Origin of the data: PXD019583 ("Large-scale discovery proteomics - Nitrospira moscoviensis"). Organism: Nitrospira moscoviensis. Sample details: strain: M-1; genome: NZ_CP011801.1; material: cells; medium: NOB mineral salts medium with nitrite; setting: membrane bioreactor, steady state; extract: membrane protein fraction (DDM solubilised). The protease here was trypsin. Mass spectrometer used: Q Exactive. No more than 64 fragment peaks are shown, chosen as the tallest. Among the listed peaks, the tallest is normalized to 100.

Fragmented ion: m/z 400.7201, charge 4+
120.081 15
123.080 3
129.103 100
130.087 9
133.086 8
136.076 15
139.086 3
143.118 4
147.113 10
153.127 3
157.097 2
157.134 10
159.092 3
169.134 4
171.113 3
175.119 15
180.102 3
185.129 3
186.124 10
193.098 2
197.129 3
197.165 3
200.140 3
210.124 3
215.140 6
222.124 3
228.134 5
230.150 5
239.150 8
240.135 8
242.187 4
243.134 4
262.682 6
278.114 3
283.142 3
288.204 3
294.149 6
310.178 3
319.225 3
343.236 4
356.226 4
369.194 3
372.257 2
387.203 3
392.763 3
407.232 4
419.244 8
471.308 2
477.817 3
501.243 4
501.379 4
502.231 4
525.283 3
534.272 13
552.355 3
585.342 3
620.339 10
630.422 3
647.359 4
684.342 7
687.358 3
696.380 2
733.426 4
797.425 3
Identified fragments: y1 +K = 147.113 | y2 +M[Oxidation] = 294.149 | y3 +L = 407.232 | y6 +GGY = 684.342 | y7 +L = 797.425 | b2 +VQ = 228.134 | b3 +K = 356.226 | y1-H2O = 129.103 | y1-NH3 = 130.087 | y2-CH4SO = 230.150 | y3-CH4SO = 343.236 | y6-CH4SO = 620.339 | y7-CH4SO = 733.426 | b2-H2O = 210.124 | a2 = 200.140 | internal-GGY = 278.114 | imm. F = 120.081 | imm. Y = 136.076
Suggested sequence: VQKFDGKLGGYLM[Oxidation]K
ID confidence: near certain
Calculated mass: 1598.8490 Da
Precursor error: +1.4 ppm
Explained intensity: 51%
Backbone bonds with an ion: 7 of 13
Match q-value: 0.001
From protein: Putative NHL repeat protein (NITMOv2_1342, A0A0K2G9Z7)
Residues: 752-765
Precursor neutral mass: 1598.851 Da